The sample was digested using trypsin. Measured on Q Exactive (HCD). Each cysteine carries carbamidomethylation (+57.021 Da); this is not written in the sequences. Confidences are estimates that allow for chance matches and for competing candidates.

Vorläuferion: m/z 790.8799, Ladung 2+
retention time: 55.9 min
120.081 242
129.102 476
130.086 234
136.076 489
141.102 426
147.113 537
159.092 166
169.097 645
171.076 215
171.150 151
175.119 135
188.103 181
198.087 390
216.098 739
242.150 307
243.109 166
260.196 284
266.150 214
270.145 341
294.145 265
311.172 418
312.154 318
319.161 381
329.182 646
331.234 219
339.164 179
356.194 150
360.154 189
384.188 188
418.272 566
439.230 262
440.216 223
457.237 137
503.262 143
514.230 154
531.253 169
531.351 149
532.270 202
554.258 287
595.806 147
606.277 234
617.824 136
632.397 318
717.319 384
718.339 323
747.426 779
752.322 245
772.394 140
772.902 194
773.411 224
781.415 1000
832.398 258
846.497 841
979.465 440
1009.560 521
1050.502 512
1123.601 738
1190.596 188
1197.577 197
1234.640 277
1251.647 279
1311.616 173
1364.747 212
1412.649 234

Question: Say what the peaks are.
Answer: 147.113 y1; 319.161 y3; 532.270 y5; 832.398 y7; 979.465 y8; 1050.502 y9; 1197.577 y10; 1311.616 y11; 1412.649 y12; 169.097 b2; 270.145 b3; 384.188 b4; 531.253 b5; 129.102 y1-H2O; 130.086 y1-NH3; 514.230 b5-NH3; 141.102 a2; 242.150 a3; 356.194 a4; 503.262 a5; 120.081 immonium F; 159.092 immonium W

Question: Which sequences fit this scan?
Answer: PATNFAFNWNVGDK
Confidence in the match: 99%

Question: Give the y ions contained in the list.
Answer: y1, y3, y5, y7, y8, y9, y10, y11 and y12.